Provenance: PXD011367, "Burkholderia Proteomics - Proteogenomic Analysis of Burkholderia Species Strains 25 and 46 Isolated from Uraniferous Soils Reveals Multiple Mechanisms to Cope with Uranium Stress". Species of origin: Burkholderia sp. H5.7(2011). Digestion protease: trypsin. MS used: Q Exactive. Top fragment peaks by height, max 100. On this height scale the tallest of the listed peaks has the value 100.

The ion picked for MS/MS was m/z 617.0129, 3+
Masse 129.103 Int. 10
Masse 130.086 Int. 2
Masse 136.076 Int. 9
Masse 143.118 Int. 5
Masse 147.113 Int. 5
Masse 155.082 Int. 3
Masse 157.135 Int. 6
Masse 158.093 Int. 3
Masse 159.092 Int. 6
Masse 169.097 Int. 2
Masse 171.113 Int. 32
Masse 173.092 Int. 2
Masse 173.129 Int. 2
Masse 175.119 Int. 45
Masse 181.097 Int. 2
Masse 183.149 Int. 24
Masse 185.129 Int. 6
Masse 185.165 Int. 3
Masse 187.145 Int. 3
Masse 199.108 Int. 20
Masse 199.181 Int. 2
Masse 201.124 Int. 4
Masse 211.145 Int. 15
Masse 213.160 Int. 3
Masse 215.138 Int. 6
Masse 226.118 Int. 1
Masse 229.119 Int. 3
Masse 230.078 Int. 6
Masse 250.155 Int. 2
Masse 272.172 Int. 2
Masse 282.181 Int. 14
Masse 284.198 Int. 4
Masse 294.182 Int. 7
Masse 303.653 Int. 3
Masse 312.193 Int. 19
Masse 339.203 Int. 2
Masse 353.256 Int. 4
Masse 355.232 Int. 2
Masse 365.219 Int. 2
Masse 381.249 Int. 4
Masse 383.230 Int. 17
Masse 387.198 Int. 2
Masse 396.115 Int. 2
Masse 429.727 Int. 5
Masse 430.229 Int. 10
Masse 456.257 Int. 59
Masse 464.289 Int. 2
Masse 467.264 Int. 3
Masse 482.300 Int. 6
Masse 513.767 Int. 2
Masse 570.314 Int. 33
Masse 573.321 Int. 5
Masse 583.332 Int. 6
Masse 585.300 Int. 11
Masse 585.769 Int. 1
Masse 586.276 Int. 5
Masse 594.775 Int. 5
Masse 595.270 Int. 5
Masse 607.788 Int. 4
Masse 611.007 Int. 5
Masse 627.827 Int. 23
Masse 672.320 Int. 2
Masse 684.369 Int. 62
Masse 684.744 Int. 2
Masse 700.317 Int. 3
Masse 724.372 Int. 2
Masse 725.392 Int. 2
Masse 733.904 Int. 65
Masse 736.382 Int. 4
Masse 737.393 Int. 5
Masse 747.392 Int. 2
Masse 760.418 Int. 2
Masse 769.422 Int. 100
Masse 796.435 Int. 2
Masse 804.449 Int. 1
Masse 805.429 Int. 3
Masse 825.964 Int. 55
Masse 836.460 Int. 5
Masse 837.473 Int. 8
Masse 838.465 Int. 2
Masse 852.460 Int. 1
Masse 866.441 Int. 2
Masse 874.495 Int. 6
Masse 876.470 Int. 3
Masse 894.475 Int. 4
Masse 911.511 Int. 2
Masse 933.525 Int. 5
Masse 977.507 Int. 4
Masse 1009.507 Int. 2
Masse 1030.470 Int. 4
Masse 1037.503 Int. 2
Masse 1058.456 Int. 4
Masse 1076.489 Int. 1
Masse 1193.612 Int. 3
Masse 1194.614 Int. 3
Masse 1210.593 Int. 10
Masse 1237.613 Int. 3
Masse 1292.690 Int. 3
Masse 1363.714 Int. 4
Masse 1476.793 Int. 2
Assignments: 175.119 is y1, 387.198 is y3, 585.300 is y5, 911.511 is y8, 456.257 is y8 2+, 513.767 is y9 2+, 570.314 is y10 2+, 627.827 is y11 2+, 684.369 is y12 2+, 733.904 is y13 2+, 769.422 is y14 2+, 825.964 is y15 2+, 874.495 is y16 2+, 583.332 is y16 3+, 199.108 is b2, 312.193 is b3, 383.230 is b4, 482.300 is b5, 158.093 is y1-NH3, 724.372 is y6-NH3, 894.475 is y8-NH3, 1009.507 is y9-NH3, 1237.613 is y11-NH3, 725.392 is y13-NH3 2+, 760.418 is y14-H2O 2+, 181.097 is b2-H2O, 294.182 is b3-H2O, 365.219 is b4-H2O, 464.289 is b5-H2O, 171.113 is a2, 284.198 is a3, 355.232 is a4, 611.007 is p-H2O 3+, 157.135 is int. LA-CO, 183.149 is int. PL-CO, 185.129 is int. LA, 185.165 is int. VL-CO, 201.124 is int. LD-CO, 211.145 is int. PL, 213.160 is int. VL, 229.119 is int. LD, 282.181 is int. PLA, 381.249 is int. PLAV
Proposed sequence: TPLAVLDLDGLRPTPDR, 99%
Mods: none
Chemical formula: C81H137N23O26
Mass error: +3.4 ppm
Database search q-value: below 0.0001
Residues the ladder does not order: G10-R12, P13-T14, P15-D16